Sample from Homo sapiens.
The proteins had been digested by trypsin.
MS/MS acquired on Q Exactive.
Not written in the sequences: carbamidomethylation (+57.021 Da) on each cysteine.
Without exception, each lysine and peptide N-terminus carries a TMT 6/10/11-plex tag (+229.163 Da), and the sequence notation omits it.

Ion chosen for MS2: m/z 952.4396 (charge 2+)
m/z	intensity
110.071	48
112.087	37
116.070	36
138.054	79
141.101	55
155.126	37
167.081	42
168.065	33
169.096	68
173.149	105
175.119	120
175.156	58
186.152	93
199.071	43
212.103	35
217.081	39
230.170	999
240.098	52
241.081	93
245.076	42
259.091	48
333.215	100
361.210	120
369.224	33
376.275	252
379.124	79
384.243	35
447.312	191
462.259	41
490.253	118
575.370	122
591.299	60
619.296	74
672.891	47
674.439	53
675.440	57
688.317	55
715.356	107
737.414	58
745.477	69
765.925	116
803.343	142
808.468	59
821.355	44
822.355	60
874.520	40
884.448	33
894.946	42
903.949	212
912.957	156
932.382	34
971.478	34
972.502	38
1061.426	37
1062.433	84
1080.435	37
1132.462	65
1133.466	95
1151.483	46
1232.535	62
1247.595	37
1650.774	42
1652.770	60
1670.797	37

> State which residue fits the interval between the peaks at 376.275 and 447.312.
Gap: 71.037 | Match: alanine (A) | Residue mass: 71.037

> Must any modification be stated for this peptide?
Yes, the peptide has phosphorylation on S4.

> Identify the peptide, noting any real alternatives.
MEES[+79.9663]DEEAVQAK 0.99

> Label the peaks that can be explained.
intact tag	230.170
a1	333.215
b1	361.210
y1	376.275
y2	447.312
a2	462.259
b2	490.253
y3	575.370
a3	591.299
b3	619.296
y4	674.439
b4-H3PO4	688.317
y5	745.477
b5-H3PO4	803.343
y6	874.520
b6-H3PO4	932.382
b7-H3PO4	1061.426
b8-H3PO4	1132.462

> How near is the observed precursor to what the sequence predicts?
The deviation from the calculated m/z of 952.4417 is -2.2 ppm.